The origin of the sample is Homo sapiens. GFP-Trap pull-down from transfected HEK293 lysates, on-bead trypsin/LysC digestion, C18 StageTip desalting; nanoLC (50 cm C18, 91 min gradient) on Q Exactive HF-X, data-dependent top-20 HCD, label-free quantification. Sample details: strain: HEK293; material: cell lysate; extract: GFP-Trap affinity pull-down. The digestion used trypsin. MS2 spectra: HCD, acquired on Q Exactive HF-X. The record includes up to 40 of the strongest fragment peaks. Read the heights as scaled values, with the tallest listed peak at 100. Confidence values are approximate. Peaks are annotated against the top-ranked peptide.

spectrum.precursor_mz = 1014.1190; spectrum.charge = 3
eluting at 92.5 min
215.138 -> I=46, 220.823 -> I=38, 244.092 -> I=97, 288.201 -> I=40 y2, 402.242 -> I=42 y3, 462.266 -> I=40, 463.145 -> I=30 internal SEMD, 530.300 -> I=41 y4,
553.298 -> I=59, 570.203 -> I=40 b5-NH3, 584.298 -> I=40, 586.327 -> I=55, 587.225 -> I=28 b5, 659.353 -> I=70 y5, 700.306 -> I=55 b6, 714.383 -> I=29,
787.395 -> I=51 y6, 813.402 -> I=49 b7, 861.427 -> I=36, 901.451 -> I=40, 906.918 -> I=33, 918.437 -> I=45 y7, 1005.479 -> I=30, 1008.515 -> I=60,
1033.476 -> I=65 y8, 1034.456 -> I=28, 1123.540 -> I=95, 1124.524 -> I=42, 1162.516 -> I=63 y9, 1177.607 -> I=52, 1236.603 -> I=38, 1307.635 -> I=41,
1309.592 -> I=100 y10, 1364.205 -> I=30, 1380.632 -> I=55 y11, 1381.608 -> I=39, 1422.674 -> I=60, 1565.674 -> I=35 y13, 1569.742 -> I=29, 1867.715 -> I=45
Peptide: QEEEALLSEMDVTGQAFEDMQEQNIR, probability 99%
Modifications: none
Formula: C125H198N34O50S2
Calculated monoisotopic mass: 3039.3437 Da
Bonds covered: 14 of 25
Taxon: Homo sapiens
Measured neutral mass: 3039.335 Da
Residues the ladder does not order: Q1-A5, S8-T13, G14-Q15, I25-R26